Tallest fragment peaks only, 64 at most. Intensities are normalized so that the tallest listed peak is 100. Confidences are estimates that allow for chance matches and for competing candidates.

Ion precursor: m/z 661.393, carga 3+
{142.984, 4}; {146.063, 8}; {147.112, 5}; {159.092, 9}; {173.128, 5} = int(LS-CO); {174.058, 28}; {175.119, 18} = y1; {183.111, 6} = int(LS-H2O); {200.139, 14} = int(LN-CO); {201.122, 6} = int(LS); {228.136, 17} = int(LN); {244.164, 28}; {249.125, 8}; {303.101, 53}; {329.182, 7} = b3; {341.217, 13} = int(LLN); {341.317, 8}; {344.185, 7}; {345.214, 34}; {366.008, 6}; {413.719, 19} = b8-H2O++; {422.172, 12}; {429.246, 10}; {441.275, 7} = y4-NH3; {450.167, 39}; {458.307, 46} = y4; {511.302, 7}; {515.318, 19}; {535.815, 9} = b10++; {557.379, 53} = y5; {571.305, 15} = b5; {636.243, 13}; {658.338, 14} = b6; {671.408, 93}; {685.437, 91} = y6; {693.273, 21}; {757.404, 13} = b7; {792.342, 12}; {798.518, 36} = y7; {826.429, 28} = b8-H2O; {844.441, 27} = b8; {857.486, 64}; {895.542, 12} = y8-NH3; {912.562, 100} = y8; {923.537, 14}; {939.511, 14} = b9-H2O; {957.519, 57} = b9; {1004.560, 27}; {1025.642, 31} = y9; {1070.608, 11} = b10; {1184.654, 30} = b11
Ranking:
1. KEAELSVSLLNIQVGLIR (confidence 99%)
Modified residues: none
Calculated monoisotopic mass: 1981.1572 Da
Intensity explained: 57%
Cleavages seen: 12 of 17
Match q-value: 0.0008
Measured neutral mass: 1981.157 Da
Order not shown by the fragments: K1-A3, E4-L5, G15-I17

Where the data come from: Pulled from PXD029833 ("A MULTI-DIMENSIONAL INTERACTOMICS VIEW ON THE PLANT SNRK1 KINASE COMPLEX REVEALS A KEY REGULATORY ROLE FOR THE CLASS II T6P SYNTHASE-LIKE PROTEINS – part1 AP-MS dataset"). Sample origin: Arabidopsis thaliana. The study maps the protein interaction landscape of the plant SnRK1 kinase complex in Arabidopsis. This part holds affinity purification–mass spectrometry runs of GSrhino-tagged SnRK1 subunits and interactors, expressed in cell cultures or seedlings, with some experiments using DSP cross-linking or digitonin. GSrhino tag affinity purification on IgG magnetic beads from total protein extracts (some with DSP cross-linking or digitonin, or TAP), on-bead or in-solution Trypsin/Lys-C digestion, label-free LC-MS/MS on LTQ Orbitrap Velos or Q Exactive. The proteins were cleaved with trypsin.